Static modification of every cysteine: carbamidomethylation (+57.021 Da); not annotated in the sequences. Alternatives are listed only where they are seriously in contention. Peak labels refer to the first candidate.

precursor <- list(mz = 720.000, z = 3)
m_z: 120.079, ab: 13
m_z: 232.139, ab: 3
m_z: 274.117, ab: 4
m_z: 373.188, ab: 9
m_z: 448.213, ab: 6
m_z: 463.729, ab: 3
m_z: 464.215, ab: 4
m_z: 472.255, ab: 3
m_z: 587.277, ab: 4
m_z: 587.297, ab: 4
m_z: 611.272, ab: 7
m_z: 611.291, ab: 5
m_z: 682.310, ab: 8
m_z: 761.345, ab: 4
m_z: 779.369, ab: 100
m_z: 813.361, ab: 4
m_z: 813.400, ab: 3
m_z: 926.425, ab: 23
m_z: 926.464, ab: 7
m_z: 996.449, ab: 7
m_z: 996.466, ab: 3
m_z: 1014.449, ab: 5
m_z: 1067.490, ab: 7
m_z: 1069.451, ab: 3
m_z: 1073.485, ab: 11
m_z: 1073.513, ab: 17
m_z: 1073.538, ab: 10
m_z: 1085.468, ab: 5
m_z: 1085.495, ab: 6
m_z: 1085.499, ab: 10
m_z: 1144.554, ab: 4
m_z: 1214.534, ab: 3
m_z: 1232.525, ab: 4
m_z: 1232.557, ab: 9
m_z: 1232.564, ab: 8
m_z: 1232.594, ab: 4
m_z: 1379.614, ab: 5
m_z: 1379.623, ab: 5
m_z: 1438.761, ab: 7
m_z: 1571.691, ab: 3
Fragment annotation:
* 232.139 = y2 +GR
* 448.213 = y4 +SE
* 611.272 = y5 +Y
* 682.310 = y6 +A
* 779.369 = y7 +P
* 926.425 = y8 +F
* 463.729 = y8^2
* 1073.513 = y9 +F
* 1144.554 = y10 +A
* 1571.691 = y14
* 274.117 = b2 +LC
* 373.188 = b3 +V
* 472.255 = b4 +V
* 587.277 = b5 +D
* 813.400 = b7 +PE
* 1014.449 = b9 +NS
* 1085.495 = b10 +A
* 1232.564 = b11 +F
* 1379.623 = b12 +F
* 761.345 = y7-18
* 996.449 = b9-18
* 1067.490 = b10-18
* 1214.534 = b11-18
* 120.079 = immonium F
Match: LCVVDPENSAFFPAYSEGR
Assignment confidence: confident
Matched intensity: 73%; Bond coverage: 13 of 18; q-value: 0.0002; Neutral mass: 2156.978 Da

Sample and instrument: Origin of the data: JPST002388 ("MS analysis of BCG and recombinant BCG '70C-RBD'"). The sample: organism: Mycobacterium bovis BCG; medium: Sauton medium; extract: SDS-PAGE gel band, in-gel trypsin digest. Digestion protease: trypsin. Spectra were acquired on TripleTOF 5600.